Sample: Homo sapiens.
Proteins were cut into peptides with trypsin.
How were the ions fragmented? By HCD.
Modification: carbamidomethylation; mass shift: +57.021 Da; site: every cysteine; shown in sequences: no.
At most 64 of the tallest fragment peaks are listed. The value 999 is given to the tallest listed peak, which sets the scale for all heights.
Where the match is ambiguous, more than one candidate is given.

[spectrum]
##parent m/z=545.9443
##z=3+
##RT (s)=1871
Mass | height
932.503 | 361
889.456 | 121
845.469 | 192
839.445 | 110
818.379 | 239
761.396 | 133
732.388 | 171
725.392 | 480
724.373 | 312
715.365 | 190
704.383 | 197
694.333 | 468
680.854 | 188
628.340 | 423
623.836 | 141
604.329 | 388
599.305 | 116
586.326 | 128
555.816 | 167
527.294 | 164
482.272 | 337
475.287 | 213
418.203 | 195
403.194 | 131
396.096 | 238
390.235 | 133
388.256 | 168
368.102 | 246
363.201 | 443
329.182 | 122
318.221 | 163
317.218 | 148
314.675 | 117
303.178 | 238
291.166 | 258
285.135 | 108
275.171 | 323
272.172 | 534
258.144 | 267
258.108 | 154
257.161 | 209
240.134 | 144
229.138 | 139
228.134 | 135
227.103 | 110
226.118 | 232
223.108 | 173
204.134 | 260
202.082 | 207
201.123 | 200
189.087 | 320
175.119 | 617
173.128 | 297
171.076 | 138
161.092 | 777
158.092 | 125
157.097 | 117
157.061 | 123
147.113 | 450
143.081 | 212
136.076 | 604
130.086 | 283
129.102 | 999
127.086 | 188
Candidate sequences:
* TSSNADKSLQESLQK (confidence 99%)
Modified residues: none
Mass error: -0.0 ppm
Explained intensity: 39%
Backbone bonds with an ion: 11 of 14
Source protein: Rho-associated protein kinase 1 (ROCK1, Q13464)
Position in protein: 416-430
Taxon: Homo sapiens
Precursor neutral mass: 1634.811 Da
Annotation: {"y1-18": 129.102, "y1-17": 130.086, "y1": 147.113, "a2": 161.092, "b2-18": 171.076, "b2": 189.087, "y2-18": 257.161, "b3-18": 258.108, "y2-17": 258.144, "y2": 275.171, "int SLQ": 329.182, "y3": 388.256, "y4": 475.287, "y5": 604.329, "y11^2+": 623.836, "y12^2+": 680.854, "y6-17": 715.365, "y13^2+": 724.373, "y6": 732.388, "y7": 845.469, "y8": 932.503}